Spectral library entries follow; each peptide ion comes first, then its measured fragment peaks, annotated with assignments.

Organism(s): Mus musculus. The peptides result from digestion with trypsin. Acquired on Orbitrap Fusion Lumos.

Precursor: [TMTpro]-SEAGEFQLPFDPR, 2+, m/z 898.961
mz=158.0919 | abundance=1 | label=y(1)-NH3
mz=175.1183 | abundance=11 | label=y(1)
mz=212.1387 | abundance=1
mz=230.1698 | abundance=2
mz=254.1609 | abundance=2 | label=y(2)-H2O
mz=255.1443 | abundance=6 | label=y(2)-NH3
mz=272.1711 | abundance=100 | label=y(2)
mz=305.2144 | abundance=1 | label=tag ion
mz=360.1562 | abundance=2 | label=internal PFD
mz=392.2459 | abundance=1 | label=b(1)
mz=521.2894 | abundance=3 | label=b(2)
mz=592.3266 | abundance=3 | label=b(3)
mz=594.1335 | abundance=1
mz=750.3938 | abundance=1 | label=a(5)
mz=778.3892 | abundance=7 | label=b(5)
mz=890.4415 | abundance=1 | label=prec-NH3^2
mz=925.4566 | abundance=6 | label=b(6)
mz=942.4879 | abundance=1
mz=1025.5132 | abundance=2 | label=a(7)
mz=1035.5011 | abundance=1 | label=b(7)-H2O
mz=1053.5148 | abundance=12 | label=b(7)
mz=1138.6033 | abundance=2 | label=a(8)
mz=1149.5830 | abundance=1 | label=b(8)-NH3
mz=1166.5975 | abundance=5 | label=b(8)
mz=1187.8479 | abundance=1
mz=1365.6138 | abundance=2
mz=1369.6163 | abundance=2
mz=1525.7467 | abundance=6 | label=b(11)
mz=1636.7728 | abundance=2
mz=1639.7665 | abundance=1
Reliability: high, 99%

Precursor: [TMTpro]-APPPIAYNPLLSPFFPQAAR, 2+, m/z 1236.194
mz=175.1186 | abundance=9 | label=y(1)
mz=178.3079 | abundance=7
mz=183.1487 | abundance=7 | label=internal PI-CO
mz=195.1131 | abundance=7 | label=internal PP
mz=211.1434 | abundance=7 | label=internal PI
mz=282.1808 | abundance=6 | label=internal PIA
mz=305.2146 | abundance=25 | label=tag ion
mz=308.1964 | abundance=7 | label=internal PPI
mz=321.2082 | abundance=7
mz=348.2565 | abundance=39 | label=a(1)
mz=376.2514 | abundance=100 | label=b(1)
mz=379.2333 | abundance=8 | label=internal PPIA
mz=405.2493 | abundance=14 | label=internal PPPI
mz=429.3129 | abundance=6
mz=434.2561 | abundance=7
mz=451.3193 | abundance=7
mz=473.3018 | abundance=5 | label=b(2)
mz=476.2863 | abundance=9 | label=internal PPPIA
mz=525.2764 | abundance=5 | label=y(5)-NH3
mz=542.3022 | abundance=25 | label=y(5)
mz=639.3464 | abundance=10 | label=internal PPPIAY
mz=656.3386 | abundance=7 | label=internal PPIAYN
mz=753.3954 | abundance=7
mz=933.4935 | abundance=17 | label=y(8)
mz=1000.0417 | abundance=8 | label=y(18)^2
mz=1020.5256 | abundance=14 | label=y(9)
mz=1048.5806 | abundance=6 | label=y(19)^2
mz=1133.6124 | abundance=10 | label=y(10)
mz=1246.6803 | abundance=5 | label=y(11)
mz=1343.7430 | abundance=43 | label=y(12)
mz=1457.7914 | abundance=16 | label=y(13)
mz=1620.8530 | abundance=6 | label=y(14)
mz=1621.8534 | abundance=18
mz=1691.8826 | abundance=6 | label=y(15)
mz=1692.8989 | abundance=20
mz=1805.9806 | abundance=5
mz=1902.0068 | abundance=10 | label=y(17)
mz=1903.0249 | abundance=31
mz=2000.0782 | abundance=34
mz=2097.1326 | abundance=36
Reliability: high, 99%